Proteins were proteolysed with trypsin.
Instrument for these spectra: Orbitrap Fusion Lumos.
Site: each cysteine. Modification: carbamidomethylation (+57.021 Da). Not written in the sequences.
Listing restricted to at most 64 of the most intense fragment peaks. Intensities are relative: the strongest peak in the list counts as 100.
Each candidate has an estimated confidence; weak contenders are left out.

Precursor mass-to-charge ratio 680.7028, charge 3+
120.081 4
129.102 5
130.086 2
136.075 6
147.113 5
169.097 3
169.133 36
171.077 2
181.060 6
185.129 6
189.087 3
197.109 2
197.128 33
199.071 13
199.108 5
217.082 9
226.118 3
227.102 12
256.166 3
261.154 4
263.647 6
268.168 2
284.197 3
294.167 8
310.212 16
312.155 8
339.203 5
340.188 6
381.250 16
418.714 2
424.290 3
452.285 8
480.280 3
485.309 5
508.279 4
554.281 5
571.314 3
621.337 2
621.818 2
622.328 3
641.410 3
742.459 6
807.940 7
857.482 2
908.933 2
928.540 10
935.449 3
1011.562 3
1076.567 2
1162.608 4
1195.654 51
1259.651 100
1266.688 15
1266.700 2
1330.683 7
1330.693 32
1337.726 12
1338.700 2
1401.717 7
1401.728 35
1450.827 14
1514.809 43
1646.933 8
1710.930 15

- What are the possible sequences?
  ESLPVIAAPSM[+15.9949]WTRPQIK
Match confidence: 99%

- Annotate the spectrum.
  y1-H2O 129.102; y1-NH3 130.086; y1 147.113; int AP 169.097; int PV-CO 169.133; int IA 185.129; a2 189.087; int PV 197.128; b2-H2O 199.071; b2 217.082; int PQ 226.118; int IAA 256.166; int VIA 284.197; int LPV 310.212; b3-H2O 312.155; int PQI 339.203; int PVIA 381.250; int PVIAA 452.285; y4 485.309; b5-H2O 508.279; y10-H2O^2 621.337; y10-NH3^2 621.818; y5 641.410; y6 742.459; y7 928.540; y9 1162.608; y10-CH4SO 1195.654; y10 1259.651; y11-CH4SO 1266.700; y11 1330.693; y12-CH4SO 1337.726; y12 1401.728; y13 1514.809; y15-CH4SO 1646.933; y15 1710.930

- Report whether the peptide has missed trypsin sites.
  The peptide contains none.

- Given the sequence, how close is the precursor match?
  Against the calculated m/z of 680.7031, the error is -0.4 ppm.

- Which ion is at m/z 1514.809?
  That's y13 at m/z 1514.809, in other words the last 13 residues (IAAPSMWTRPQIK), charge 1+.